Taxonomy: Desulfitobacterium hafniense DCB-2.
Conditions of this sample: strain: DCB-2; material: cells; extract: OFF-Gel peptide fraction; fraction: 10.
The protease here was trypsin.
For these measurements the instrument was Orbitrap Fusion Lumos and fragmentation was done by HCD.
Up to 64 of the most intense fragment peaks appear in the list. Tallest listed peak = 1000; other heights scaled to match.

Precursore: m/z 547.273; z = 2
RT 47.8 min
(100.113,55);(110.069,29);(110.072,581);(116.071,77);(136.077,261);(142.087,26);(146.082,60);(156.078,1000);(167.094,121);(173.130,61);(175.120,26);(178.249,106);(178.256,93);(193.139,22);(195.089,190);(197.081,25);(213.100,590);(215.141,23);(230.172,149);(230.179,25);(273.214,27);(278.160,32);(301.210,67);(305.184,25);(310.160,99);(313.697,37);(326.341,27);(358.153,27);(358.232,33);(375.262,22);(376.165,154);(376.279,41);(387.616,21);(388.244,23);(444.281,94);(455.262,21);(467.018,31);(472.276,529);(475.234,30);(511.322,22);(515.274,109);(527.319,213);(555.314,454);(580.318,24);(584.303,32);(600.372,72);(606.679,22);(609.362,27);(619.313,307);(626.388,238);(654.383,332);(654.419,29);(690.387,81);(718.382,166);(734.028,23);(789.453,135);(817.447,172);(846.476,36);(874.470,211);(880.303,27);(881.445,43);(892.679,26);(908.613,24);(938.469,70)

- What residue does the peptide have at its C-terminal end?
  That is histidine (H).

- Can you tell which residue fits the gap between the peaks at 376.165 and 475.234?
  Gap 99.069: valine (V), residue mass 99.068.

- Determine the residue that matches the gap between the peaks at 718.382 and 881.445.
  The spacing of 163.063 matches tyrosine (Y), whose residue mass is 163.063.

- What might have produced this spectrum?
    (tmt)-AGNM(ox)VYGH | confident, 99%

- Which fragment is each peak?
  {"y1 +H": 156.078, "y2 +G": 213.100, "y3 +Y": 376.165, "y4 +V": 475.234, "b1 +(tmt)-A": 301.210, "b2 +G": 358.232, "b3 +N": 472.276, "b4 +M(ox)": 619.313, "b5 +V": 718.382, "b6 +Y": 881.445, "b7 +G": 938.469, "y2-H2O": 195.089, "y3-H2O": 358.153, "b4-CH4SO": 555.314, "b5-CH4SO": 654.383, "b6-CH4SO": 817.447, "b7-CH4SO": 874.470, "a1": 273.214, "a3": 444.281, "a5": 690.387, "precursor-CH4SO²⁺": 515.274, "imm. H": 110.072, "imm. Y": 136.077, "tag ion": 230.172}